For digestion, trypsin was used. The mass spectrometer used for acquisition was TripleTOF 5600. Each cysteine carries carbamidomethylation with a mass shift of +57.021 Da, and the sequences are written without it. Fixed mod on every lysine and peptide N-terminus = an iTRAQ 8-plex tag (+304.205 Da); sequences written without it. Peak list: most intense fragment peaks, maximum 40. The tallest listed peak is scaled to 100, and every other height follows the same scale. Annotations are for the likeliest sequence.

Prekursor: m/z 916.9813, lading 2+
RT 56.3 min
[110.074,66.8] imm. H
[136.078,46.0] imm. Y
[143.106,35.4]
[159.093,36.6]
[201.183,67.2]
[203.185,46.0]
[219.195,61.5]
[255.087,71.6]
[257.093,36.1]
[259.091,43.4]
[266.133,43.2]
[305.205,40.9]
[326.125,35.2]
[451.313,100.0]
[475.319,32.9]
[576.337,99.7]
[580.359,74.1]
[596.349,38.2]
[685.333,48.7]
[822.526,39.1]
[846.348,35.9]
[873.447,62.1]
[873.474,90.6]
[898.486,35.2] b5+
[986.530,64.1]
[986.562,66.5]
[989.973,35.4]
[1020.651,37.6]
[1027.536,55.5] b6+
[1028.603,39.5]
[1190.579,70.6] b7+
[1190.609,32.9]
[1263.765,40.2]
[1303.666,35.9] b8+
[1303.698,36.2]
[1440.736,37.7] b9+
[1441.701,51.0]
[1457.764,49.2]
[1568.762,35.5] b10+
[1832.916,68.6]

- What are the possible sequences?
  #1 YTTVEEYLHQFV 0.98